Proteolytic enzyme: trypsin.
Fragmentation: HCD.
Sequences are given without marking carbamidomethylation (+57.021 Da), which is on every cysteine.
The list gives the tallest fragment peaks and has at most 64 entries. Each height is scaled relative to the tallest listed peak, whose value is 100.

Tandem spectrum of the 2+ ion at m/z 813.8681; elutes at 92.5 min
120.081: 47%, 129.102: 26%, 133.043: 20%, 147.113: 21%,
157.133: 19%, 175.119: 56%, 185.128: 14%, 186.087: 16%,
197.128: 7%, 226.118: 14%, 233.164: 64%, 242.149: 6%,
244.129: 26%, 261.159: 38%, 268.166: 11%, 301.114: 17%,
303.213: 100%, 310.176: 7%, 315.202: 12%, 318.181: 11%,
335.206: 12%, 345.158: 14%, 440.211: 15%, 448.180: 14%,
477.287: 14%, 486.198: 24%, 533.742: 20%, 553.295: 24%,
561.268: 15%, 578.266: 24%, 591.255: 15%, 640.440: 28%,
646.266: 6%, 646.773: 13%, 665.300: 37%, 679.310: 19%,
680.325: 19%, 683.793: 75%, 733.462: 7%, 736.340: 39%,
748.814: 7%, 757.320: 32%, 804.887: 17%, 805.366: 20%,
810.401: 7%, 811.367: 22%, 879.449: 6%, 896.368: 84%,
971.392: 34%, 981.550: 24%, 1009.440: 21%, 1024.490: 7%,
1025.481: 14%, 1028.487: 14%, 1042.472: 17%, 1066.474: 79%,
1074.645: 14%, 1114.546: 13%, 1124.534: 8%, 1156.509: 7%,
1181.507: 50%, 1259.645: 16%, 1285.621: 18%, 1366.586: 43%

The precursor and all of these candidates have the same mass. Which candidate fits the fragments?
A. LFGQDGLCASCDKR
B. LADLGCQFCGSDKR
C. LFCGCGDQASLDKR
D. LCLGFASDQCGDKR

Choose A, LFGQDGLCASCDKR.

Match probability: 99%
Annotation:
120.081  imm. F
133.043  imm. C(cam)
175.119  y1
186.087  int. GQ
233.164  a2
244.129  int. DK
261.159  b2
301.114  int. GQD
303.213  y2
318.181  b3
345.158  int. LCA
448.180  int. FGQD
533.742  y9++
561.268  b5
578.266  y4
591.255  y10++
646.773  y11-NH3++
665.300  y5
683.793  y12++
736.340  y6
748.814  y13-NH3++
757.320  y13++
805.366  parent-NH3++
896.368  y7
1009.440  y8
1066.474  y9
1181.507  y10
1366.586  y12